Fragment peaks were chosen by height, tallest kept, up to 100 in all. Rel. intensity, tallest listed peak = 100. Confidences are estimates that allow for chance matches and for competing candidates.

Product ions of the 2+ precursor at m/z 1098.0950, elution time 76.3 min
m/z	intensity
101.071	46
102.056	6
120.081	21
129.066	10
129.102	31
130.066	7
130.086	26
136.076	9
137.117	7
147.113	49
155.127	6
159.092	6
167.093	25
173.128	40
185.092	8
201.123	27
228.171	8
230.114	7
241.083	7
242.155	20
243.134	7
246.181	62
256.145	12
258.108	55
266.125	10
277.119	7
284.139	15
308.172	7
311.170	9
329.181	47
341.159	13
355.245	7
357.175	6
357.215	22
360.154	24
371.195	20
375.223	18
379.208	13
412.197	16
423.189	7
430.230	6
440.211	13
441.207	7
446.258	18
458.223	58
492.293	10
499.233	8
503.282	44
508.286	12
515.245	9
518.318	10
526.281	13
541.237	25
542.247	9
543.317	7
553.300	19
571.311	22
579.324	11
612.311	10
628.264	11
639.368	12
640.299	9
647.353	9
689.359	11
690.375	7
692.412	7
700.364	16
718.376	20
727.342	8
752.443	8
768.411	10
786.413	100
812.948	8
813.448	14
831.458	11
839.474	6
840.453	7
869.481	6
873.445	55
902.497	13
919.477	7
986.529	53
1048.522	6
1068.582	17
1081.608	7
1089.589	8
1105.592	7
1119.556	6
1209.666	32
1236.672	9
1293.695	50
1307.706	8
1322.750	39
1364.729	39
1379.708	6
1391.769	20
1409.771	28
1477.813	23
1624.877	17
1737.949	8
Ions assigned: 147.113 is y1 | 246.181 is y2 | 375.223 is y3 | 446.258 is y4 | 503.282 is y5 | 689.359 is y6 | 786.413 is y7 | 873.445 is y8 | 986.529 is y9 | 1293.695 is y11 | 647.353 is y11^2 | 1364.729 is y12 | 1477.813 is y13 | 1624.877 is y14 | 812.948 is y14^2 | 1737.949 is y15 | 869.481 is y15^2 | 201.123 is b2 | 329.181 is b3 | 458.223 is b4 | 571.311 is b5 | 718.376 is b6 | 831.458 is b7 | 902.497 is b8 | 1209.666 is b10 | 1322.750 is b11 | 1409.771 is b12 | 129.102 is y1-H2O | 130.086 is y1-NH3 | 228.171 is y2-H2O | 357.215 is y3-H2O | 1081.608 is y10-H2O | 311.170 is b3-H2O | 440.211 is b4-H2O | 553.300 is b5-H2O | 700.364 is b6-H2O | 813.448 is b7-H2O | 1391.769 is b12-H2O | 173.128 is a2 | 430.230 is a4 | 1089.589 is parent-NH3^2 | 129.066 is int. GA | 185.092 is int. SP | 230.114 is int. QE-CO | 243.134 is int. EL | 256.145 is int. PW-CO | 258.108 is int. QE | 266.125 is int. AH(cam) | 284.139 is int. PW | 308.172 is int. H(cam)I | 341.159 is int. PWG | 357.175 is int. GAEV | 371.195 is int. LQE | 379.208 is int. LAH(cam) | 412.197 is int. PWGA | 492.293 is int. LAH(cam)I | 508.286 is int. H(cam)ILS | 541.237 is int. PWGAE | 101.071 is Imm-Q | 102.056 is Imm-E | 120.081 is Imm-F | 159.092 is Imm-W
Sequence: SLQELFLAH(cam)ILSPWGAEVK 0.75
Measured neutral mass: 2194.175 Da

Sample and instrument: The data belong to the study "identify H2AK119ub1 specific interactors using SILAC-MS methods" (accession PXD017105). This sample is of Homo sapiens origin. Experimental condition: strain: HEK293T; material: nuclear extract pull-down; extract: mononucleosome pull-down, in-gel digest; bait: H2AK119ub1 mononucleosome and unmodified H2A mononucleosome mixed. Proteins were subjected to digestion with trypsin. MS instrument: Q Exactive | fragmentation: HCD.